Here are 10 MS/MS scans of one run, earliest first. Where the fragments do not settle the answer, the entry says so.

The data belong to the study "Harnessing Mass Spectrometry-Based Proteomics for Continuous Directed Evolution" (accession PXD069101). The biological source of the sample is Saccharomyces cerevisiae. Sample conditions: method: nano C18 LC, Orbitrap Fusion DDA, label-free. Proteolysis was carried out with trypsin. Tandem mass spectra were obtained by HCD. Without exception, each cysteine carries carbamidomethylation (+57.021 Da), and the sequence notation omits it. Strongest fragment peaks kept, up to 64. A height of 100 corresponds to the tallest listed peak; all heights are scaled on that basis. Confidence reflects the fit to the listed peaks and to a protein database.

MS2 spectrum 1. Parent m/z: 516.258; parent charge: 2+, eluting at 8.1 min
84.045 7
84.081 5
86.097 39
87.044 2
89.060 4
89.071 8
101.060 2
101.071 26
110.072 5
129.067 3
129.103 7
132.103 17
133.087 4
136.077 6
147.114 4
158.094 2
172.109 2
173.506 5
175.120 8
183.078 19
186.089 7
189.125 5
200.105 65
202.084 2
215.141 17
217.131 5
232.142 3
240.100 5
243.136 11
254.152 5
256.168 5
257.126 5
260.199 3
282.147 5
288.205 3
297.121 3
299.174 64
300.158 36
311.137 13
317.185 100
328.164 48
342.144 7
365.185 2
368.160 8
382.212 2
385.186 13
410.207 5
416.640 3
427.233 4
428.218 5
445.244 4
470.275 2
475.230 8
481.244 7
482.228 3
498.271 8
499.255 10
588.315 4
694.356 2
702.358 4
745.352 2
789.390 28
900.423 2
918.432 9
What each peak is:
y1 175.120
y2 232.142
y4 475.230
y5 588.315
y6 702.358
y7 789.390
y8 918.432
b2 243.136
y1-NH3 158.094
y8-H2O 900.423
a2 215.141
imm(E-H2O) 84.045
imm(L/I) 86.097
Potential peptides:
1. IESNINEGR | 90%
PTMs: none | Calculated monoisotopic mass: 1030.5043 Da | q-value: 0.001 | From protein: Phospho-2-dehydro-3-deoxyheptonate aldolase, phenylalanine-inhibited (ARO3, P14843) | Location: 314-322 | Measured neutral mass: 1030.501 Da | Residues whose order the peaks leave open: N6-E7

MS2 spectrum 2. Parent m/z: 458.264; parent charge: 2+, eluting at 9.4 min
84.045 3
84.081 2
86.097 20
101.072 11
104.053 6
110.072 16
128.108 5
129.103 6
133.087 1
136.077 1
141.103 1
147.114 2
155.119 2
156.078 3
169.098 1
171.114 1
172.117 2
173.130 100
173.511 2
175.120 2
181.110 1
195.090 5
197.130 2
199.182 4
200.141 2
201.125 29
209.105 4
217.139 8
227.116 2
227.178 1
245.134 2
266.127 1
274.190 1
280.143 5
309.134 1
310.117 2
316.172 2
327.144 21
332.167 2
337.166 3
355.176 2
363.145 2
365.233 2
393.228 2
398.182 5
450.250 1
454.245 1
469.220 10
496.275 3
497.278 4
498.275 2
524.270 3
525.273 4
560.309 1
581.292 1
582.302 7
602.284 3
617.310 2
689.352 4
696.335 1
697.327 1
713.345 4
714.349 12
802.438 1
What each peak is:
y1 147.114
y6 560.309
y7 689.352
y8 802.438
b2 227.178
y1-H2O 129.103
y2-H2O 200.141
y2-NH3 201.125
a2 199.182
imm(E-H2O) 84.045
imm(K-NH3) 84.081
imm(L/I) 86.097
Potential peptides:
1. ILEAEAAAK | 80%
Measured neutral mass: 914.513 Da

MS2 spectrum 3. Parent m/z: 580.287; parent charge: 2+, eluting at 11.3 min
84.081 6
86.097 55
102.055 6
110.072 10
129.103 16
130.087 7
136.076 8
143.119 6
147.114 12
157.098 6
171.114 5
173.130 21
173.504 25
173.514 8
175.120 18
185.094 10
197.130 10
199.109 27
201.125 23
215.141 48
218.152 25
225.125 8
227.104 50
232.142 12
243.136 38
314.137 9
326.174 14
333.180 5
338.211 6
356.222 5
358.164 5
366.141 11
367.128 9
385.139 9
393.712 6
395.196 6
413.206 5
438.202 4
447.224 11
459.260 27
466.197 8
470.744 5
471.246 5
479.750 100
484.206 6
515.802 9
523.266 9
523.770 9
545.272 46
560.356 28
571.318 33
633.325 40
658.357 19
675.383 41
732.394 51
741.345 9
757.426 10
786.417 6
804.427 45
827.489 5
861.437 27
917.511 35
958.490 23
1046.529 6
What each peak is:
y1 175.120
y2 232.142
y5 545.272
y6 658.357
y7 757.426
b4-H2O 385.139
b5-H2O 484.206
a1 102.055
imm(L/I) 86.097
Potential peptides:
1. EDGTVIPTDGR | 90%
PTMs: none | Calculated monoisotopic mass: 1158.5517 Da | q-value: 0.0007 | From protein: Plasma membrane ATPase 1 (PMA1, P05030) | Location: 205-215 | Measured neutral mass: 1158.559 Da | Residues whose order the peaks leave open: E1-T4, P7-D9

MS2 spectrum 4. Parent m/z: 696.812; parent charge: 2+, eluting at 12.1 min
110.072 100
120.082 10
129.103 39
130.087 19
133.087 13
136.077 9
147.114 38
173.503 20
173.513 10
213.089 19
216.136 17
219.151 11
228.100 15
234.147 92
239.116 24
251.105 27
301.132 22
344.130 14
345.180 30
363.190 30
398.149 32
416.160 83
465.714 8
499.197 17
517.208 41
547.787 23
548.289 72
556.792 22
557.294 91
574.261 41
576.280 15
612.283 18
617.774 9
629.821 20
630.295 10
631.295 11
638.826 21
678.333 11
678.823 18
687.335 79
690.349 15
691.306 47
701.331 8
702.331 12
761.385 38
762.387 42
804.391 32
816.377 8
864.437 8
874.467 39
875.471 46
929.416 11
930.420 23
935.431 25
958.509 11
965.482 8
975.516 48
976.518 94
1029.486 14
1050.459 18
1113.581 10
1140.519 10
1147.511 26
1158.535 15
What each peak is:
y5 576.280
y6 691.306
y7 804.391
y8 935.431
y9 1050.459
y10 1147.511
y10^2+ 574.261
y11^2+ 617.774
b3-H2O 228.100
Potential peptides:
1. GTSPDMIDSAENR | 90%
PTMs: none | Calculated monoisotopic mass: 1391.5987 Da | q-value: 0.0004 | From protein: Multifunctional protein URA2 (URA2, P07259) | Location: 1083-1095 | Measured neutral mass: 1391.609 Da | Residues whose order the peaks leave open: G1-T2, S9-R13

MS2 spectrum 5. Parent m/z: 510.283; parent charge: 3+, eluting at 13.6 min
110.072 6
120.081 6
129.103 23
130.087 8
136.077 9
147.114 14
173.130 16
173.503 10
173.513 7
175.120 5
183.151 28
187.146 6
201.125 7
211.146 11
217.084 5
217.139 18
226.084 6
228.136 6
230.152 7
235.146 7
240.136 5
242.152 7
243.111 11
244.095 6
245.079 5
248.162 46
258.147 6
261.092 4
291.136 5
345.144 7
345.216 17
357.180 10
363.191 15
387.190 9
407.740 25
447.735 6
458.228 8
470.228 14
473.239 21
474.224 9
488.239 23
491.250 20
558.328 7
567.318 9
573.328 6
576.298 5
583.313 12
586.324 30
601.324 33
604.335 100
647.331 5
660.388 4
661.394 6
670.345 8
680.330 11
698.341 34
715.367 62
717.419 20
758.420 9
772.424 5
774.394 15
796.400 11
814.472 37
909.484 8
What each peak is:
y1 147.114
y2 248.162
y3 363.191
y4 491.250
y5 604.335
y6 717.419
y7 814.472
y7^2+ 407.740
b2 258.147
b3 387.190
b4 488.239
b5 601.324
b6 715.367
y1-H2O 129.103
y1-NH3 130.087
y4-H2O 473.239
y4-NH3 474.224
y5-H2O 586.324
b2-H2O 240.136
b4-H2O 470.228
b5-H2O 583.313
b6-NH3 698.341
a2 230.152
a5 573.328
internal PI-CO 183.151
internal PI 211.146
internal DT 217.084
internal LN 228.136
internal IQ 242.152
internal QD 244.095
internal QDT 345.144
internal IQD 357.180
internal ETLN 458.228
internal PIIQD 567.318
Potential peptides:
1. KEETLNPIIQDTK | 99%
PTMs: none | Calculated monoisotopic mass: 1527.8144 Da | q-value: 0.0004 | From protein: Inorganic pyrophosphatase (IPP1, P00817) | Location: 62-74 | Measured neutral mass: 1527.827 Da | Residues whose order the peaks leave open: K1-E2

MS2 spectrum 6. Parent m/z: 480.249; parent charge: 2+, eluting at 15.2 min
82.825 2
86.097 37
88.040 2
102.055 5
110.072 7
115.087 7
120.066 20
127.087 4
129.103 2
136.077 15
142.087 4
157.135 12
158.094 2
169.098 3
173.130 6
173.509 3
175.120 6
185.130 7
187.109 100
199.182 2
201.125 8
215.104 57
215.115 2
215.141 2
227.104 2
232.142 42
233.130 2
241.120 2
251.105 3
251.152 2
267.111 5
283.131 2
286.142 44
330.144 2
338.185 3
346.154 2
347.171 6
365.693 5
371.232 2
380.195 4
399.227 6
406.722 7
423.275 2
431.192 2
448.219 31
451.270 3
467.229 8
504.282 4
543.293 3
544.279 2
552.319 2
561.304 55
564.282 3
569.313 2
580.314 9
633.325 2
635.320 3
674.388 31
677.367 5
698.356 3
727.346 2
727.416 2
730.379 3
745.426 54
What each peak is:
y1 120.066
y2 283.131
b2 201.125
b4 451.270
b5 580.314
b6 677.367
y1-H2O 102.055
a2 173.130
a4 423.275
a5 552.319
imm(L/I) 86.097
imm(H) 110.072
imm(Y) 136.077
Potential peptides:
1. LSLHEPYT | 65%
Measured neutral mass: 958.483 Da

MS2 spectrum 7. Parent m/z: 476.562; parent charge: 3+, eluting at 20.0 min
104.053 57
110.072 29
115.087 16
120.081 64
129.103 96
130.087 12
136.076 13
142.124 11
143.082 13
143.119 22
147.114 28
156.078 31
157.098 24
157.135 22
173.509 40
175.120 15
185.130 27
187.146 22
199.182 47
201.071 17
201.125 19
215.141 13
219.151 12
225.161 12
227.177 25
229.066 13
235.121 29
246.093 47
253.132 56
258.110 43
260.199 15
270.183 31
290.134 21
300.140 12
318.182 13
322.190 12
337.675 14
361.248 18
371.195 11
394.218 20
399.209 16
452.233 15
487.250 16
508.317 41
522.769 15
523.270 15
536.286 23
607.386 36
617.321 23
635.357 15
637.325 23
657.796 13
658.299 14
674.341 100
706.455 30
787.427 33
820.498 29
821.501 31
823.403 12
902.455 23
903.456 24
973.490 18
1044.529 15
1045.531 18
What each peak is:
y1 156.078
y2 253.132
y11^2+ 657.796
b2 215.141
y2-H2O 235.121
y5-H2O 658.299
a2 187.146
imm(H) 110.072
imm(F) 120.081
Potential peptides:
1. LTDDGHLEFFPH | 45%
Measured neutral mass: 1426.664 Da

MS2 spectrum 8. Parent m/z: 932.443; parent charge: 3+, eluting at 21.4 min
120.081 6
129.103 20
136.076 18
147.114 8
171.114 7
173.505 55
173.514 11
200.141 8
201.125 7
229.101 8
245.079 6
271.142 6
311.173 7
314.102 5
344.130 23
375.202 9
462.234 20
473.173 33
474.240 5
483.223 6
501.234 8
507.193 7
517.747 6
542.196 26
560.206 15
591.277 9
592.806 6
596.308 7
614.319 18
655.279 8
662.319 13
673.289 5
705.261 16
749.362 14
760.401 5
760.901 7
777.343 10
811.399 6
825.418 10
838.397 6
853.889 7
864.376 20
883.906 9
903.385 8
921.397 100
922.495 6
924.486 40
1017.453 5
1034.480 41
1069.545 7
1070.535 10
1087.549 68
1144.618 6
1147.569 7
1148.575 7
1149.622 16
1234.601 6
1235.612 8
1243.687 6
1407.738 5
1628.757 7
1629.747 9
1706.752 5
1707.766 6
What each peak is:
y1 147.114
y3 375.202
y4 462.234
y5 591.277
y6 662.319
y7 777.343
y8 864.376
y9 921.397
y10 1034.480
y10^2+ 517.747
y11 1147.569
y12 1234.601
y16 1706.752
y16^2+ 853.889
b6 614.319
b8 825.418
b9 924.486
b10 1087.549
y1-H2O 129.103
y9-H2O 903.385
y10-NH3 1017.453
b6-H2O 596.308
b10-H2O 1069.545
internal IG 171.114
internal SL 201.125
internal PM 229.101
internal DE 245.079
internal PNV 311.173
internal PMD 344.130
internal PMDE 473.173
internal PNVY 474.240
internal PSTSQ 501.234
internal YPMD 507.193
internal PMDES 560.206
internal PMDESL 673.289
imm(Y) 136.076
y11 isotope 1148.575
y12 isotope 1235.612
y16 isotope 1707.766
Potential peptides:
1. LPSTSQPNVYPMDESLIGSDAESNNK at M+2 | 99%
PTMs: none | Calculated monoisotopic mass: 2792.2811 Da | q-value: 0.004 | From protein: 6-phosphogluconolactonase 3 (SOL3, P38858) | Location: 97-122 | Measured neutral mass: 2794.307 Da (M+2 peak) | Residues whose order the peaks leave open: L1-Q6, P7-N8, P11-E14

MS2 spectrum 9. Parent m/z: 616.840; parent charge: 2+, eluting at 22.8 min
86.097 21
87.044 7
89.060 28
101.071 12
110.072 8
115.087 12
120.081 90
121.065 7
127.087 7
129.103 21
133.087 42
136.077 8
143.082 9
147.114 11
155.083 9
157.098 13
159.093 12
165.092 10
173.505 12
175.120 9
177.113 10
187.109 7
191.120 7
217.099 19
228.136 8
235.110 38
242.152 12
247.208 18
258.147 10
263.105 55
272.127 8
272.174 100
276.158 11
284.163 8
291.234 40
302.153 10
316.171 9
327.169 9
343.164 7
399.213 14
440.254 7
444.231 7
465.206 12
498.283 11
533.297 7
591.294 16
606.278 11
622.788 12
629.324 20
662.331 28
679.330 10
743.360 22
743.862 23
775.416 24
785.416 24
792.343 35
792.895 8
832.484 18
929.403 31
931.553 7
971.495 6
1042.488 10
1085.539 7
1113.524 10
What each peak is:
y1 175.120
y2 272.174
y5 591.294
y6 662.331
y7 775.416
b2 157.098
b4-H2O 327.169
b5-H2O 440.254
a2 129.103
internal IAG 242.152
imm(L/I) 86.097
imm(F) 120.081
Potential peptides:
1. GVSTLIAGFDPR | 99%
PTMs: none | Calculated monoisotopic mass: 1231.6561 Da | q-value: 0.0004 | From protein: Proteasome subunit alpha type-4 (PRE6, P40303) | Location: 130-141 | Measured neutral mass: 1231.665 Da | Residues whose order the peaks leave open: G1-V2, S3-L5, G8-D10

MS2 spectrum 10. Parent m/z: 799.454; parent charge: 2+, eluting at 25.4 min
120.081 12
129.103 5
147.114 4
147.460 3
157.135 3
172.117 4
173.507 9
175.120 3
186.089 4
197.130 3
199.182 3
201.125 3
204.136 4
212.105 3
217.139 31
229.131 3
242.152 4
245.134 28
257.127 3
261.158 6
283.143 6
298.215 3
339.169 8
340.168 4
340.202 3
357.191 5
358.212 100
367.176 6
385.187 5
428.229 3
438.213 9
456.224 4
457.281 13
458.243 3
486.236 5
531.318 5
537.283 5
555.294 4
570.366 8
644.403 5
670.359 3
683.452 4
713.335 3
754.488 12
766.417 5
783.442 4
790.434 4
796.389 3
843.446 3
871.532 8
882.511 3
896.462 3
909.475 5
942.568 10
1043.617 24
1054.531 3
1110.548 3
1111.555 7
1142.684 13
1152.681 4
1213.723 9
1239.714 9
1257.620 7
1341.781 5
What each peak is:
y1 147.114
y5 531.318
y6 644.403
y9 871.532
y10 942.568
y11 1043.617
y12 1142.684
y13 1213.723
y15 1341.781
b3 186.089
b4 257.127
b6 385.187
b7 456.224
b8 555.294
y1-H2O 129.103
b6-H2O 367.176
b7-H2O 438.213
b8-H2O 537.283
a4 229.131
a6 357.191
a7 428.229
internal AAV 242.152
Potential peptides:
1. GAGAGAAVTAAGVLGDVIK | 99%
PTMs: none | Calculated monoisotopic mass: 1596.8835 Da | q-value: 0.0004 | From protein: Homoserine dehydrogenase (HOM6, P31116) | Location: 336-354 | Measured neutral mass: 1596.893 Da | Residues whose order the peaks leave open: G1-G3, G5-A6, A11-V13, G15-I18